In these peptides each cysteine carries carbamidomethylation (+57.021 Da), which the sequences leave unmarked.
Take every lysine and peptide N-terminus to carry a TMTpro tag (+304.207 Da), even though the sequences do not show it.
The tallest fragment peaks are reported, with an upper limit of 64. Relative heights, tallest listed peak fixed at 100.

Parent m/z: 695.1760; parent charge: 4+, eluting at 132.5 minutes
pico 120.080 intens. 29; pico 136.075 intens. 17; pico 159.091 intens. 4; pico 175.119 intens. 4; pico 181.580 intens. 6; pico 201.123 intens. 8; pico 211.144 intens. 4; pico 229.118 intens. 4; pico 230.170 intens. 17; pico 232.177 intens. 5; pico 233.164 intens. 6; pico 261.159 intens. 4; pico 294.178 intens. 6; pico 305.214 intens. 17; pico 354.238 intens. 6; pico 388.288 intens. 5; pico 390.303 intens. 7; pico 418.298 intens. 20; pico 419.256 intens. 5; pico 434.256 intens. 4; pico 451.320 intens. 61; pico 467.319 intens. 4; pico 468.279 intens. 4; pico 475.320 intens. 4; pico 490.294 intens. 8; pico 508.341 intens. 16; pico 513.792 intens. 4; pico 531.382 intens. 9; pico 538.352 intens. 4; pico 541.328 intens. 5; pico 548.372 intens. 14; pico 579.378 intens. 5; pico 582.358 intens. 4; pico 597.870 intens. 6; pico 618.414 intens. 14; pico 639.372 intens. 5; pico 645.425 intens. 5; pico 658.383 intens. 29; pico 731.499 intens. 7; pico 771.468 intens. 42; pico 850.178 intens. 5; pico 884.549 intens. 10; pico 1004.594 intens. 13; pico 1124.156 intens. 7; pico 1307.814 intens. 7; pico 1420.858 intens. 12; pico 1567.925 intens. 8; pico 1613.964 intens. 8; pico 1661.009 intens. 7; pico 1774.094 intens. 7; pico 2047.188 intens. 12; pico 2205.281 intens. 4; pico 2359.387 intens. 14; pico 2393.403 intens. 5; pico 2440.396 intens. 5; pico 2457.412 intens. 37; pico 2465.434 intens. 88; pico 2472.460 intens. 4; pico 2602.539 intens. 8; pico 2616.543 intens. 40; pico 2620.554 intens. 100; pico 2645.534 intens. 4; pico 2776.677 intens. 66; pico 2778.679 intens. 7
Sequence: ILSISADIETIGEILKK with a sodium ion in place of a proton (+21.982 Da) (unlocalised)
Confidence: 40%
Measured neutral mass: 2776.675 Da
Labelled peaks:
m/z 451.320: y1
m/z 1661.009: y9
m/z 1774.094: y10
m/z 2047.188: y13
m/z 1124.156: y15++
m/z 418.298: b1
m/z 531.382: b2
m/z 618.414: b3
m/z 731.499: b4
m/z 1004.594: b7
m/z 390.303: a1
m/z 305.214: whole tag

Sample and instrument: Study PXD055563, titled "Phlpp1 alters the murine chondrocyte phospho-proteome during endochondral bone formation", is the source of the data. The sample originates from Mus musculus. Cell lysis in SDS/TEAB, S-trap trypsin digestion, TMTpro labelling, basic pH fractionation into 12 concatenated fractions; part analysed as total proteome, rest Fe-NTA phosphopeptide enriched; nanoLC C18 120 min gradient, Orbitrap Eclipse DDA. Recorded for this sample: material: chondrocytes; extract: total protein (unenriched); fraction: 07. Proteins were digested with trypsin.